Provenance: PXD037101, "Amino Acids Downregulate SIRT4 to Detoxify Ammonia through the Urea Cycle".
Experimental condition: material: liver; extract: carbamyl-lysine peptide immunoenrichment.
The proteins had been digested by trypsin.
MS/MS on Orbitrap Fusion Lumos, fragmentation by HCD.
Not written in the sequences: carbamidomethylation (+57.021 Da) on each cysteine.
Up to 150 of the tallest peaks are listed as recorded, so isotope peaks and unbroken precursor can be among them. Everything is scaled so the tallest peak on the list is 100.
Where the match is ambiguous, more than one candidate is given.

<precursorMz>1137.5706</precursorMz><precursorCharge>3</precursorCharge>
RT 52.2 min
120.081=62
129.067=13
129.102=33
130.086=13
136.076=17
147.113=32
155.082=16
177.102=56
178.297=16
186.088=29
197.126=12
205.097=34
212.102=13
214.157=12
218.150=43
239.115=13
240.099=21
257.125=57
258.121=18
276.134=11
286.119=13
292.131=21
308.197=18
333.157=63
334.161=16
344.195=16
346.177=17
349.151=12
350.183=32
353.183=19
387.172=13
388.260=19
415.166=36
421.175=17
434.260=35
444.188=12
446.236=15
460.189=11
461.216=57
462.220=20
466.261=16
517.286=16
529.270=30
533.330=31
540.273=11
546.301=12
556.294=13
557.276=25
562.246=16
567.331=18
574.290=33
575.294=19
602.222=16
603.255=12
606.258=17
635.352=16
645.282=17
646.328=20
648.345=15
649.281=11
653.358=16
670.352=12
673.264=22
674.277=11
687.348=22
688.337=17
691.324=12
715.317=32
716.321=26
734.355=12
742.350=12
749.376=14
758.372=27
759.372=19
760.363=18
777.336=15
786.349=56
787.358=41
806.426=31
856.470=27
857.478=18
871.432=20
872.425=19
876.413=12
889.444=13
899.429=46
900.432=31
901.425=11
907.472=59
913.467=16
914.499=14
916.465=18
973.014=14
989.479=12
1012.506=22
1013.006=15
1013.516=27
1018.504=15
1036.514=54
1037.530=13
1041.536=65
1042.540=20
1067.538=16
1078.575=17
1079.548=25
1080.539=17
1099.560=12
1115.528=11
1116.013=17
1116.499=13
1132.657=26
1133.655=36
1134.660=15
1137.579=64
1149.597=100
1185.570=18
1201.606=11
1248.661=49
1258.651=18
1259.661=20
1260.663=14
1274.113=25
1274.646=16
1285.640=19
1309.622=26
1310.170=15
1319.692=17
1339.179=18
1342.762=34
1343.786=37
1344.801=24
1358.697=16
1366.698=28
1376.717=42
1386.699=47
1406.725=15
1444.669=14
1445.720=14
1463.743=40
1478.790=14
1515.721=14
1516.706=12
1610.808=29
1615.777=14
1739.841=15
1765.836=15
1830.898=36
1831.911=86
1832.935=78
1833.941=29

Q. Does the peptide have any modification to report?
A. No modifications to list.

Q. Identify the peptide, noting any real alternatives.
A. GQYQEKPPLPFTPGMEFSGAVLETGTDVSTVK
Probability correct: 99%
Other possibilities: n/a

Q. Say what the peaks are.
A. 1149.597 y11+, 1041.536 b9+, 120.081 immonium F, 907.472 y9+, 1036.514 y10+, 1248.661 y12+, 1386.699 b12+, 1376.717 y14+, 1463.743 y15+, 415.166 int. PGME, 434.260 y4+, 129.102 y1-H2O+, 147.113 y1+, 533.330 y5+, 806.426 y8+, 1610.808 y16+, 186.088 b2+, 1042.540 b9+ M+1, 1285.640 b11+, 1339.179 y26++, 308.197 int. PPL, 1185.570 y23++, 1319.692 y13+, 136.076 immonium Y, 346.177 int. PFT, 606.258 b5+, 1358.697 y14-H2O+, 648.345 y6+, 1739.841 y17+, 1018.504 y10-H2O+, 1445.720 y15-H2O+, 130.086 y1-NH3+, 387.172 int. TPGM, 286.119 int. PGM, 889.444 y9-H2O+, 349.151 b3+, 734.355 b6+, 460.189 b4-NH3+

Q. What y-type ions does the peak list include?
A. y1, y4, y5, y6, y8, y9, y10, y11, y12, y13, y14, y15, y16, y17, y23 and y26.

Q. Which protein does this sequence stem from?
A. Quinone oxidoreductase-like protein 2 (Cryzl2, Q3UNZ8), residues 73 to 104.